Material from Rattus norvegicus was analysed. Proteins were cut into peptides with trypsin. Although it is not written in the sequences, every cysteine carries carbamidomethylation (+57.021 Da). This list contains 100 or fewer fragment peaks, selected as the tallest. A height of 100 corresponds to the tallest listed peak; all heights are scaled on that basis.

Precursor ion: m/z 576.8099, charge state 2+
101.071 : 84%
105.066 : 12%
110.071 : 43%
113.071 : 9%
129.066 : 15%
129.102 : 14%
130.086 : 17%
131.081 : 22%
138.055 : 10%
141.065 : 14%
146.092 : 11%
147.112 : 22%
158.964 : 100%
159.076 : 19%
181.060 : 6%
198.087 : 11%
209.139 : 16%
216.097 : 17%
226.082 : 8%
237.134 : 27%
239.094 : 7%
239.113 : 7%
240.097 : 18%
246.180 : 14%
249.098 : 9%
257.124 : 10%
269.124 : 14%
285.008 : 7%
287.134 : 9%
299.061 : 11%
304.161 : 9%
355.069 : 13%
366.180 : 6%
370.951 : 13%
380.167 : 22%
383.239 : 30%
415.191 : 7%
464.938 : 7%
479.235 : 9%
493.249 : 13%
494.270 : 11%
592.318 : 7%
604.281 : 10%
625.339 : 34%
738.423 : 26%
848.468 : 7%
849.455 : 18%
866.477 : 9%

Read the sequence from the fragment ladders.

The precursor's neutral mass is 1151.605 Da, given m/z 576.8099 and charge 2+.

y series, read from the C-terminus, beginning at water plus a proton (19.018):
y1 147.112: +128.094 = K
y2 246.180: +99.068 = V
y3 383.239: +137.059 = H
y5 625.339: +242.100 = tentatively N + Q, order unknown
y6 738.423: +113.084 = L/I
y7 866.477: +128.054 = Q
Going from the last y ion to the whole peptide (MH+): 286.14 = a gap, not read here

b series (read from the N-terminus; start 1.007, a proton):
b2 159.076: +158.069 = tentatively A + S, or G + T, order unknown
b3 287.134: +128.058 = Q
b4 415.191: +128.057 = Q

What the steps support is [gap 158.069]QQL[gap 242.100]HVK; they leave the rest open. L = Leu or Ile.

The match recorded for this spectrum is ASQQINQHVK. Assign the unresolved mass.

158.069 Da is AS, whose residues add up to 158.069.
242.100 Da is NQ, whose residues add up to 242.102.
Calculated mass 1151.605 Da; observed 1151.605 Da.

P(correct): 0.99
Fragment annotation: imm. Q = 101.071, imm. H = 110.071, y1-H2O = 129.102, y1-NH3 = 130.086, a2 = 131.081, b2-H2O = 141.065, y1 = 147.112, b2 = 159.076, y2 = 246.180, b3-H2O = 269.124, b3 = 287.134, internal NQH = 380.167, y3 = 383.239, b4 = 415.191, internal NQHV = 479.235, internal INQH = 493.249, y4-NH3 = 494.270, y5 = 625.339, y6 = 738.423, y7-NH3 = 849.455, y7 = 866.477